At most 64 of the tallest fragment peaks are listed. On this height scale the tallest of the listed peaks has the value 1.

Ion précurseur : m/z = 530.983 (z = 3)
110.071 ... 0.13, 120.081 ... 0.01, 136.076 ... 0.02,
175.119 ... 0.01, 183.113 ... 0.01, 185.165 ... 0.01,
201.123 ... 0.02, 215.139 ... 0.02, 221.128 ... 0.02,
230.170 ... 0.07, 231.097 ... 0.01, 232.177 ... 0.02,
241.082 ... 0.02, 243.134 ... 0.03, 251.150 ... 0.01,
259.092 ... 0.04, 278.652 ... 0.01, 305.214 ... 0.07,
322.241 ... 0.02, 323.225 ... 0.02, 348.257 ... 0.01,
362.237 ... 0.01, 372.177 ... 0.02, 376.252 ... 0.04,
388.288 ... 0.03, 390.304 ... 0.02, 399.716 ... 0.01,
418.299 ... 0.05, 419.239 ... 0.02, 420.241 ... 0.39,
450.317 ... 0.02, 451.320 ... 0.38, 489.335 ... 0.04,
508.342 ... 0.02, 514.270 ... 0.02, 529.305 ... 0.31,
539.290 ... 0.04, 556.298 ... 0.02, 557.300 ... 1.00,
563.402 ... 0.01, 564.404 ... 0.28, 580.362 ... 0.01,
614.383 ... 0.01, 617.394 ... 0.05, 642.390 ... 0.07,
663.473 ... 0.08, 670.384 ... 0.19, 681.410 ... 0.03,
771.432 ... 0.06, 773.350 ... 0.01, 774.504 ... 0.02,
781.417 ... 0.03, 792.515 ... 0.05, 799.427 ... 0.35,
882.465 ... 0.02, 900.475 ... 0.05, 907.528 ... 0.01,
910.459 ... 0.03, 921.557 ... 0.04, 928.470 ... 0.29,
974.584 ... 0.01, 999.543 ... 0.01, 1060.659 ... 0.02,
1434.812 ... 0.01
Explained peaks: 110.071 imm. H; 215.139 int. LE-CO; 231.097 int. EE-CO; 241.082 int. EE-H2O; 243.134 int. LE; 251.150 int. HL; 259.092 int. EE; 305.214 intact tag; 372.177 int. LEE; 420.241 b1+; 451.320 y1+; 514.270 b6++; 529.305 a2+; 539.290 b2-H2O+; 557.300 b2+; 564.404 y2+; 642.390 a3+; 663.473 y3+; 670.384 b3+; 771.432 a4+; 774.504 y4-H2O+; 781.417 b4-H2O+; 792.515 y4+; 799.427 b4+; 900.475 a5+; 910.459 b5-H2O+; 921.557 y5+; 928.470 b5+
Likeliest peptide: (+304.21)-DHLEEVLK(+304.21)
Certainty: 0.99
Competing matches: none found
Modified residues: a TMTpro tag on the N-terminus and a TMTpro tag on K8
Molecular formula: C59[13C]14H121N13[15N]4O21
Calculated mass: 1589.9274 Da
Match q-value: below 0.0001
Protein: Inositol 1,4,5-trisphosphate-gated calcium channel ITPR3 (Itpr3, P70227)
Species: Mus musculus
Measured neutral mass: 1589.927 Da

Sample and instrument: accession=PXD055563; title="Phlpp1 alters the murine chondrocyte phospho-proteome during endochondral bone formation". Biological source: Mus musculus. Conditions of this sample: material: chondrocytes; extract: total protein (unenriched); fraction: 09. Protein digestion was performed with trypsin. Instrument for these spectra: Orbitrap Fusion Lumos.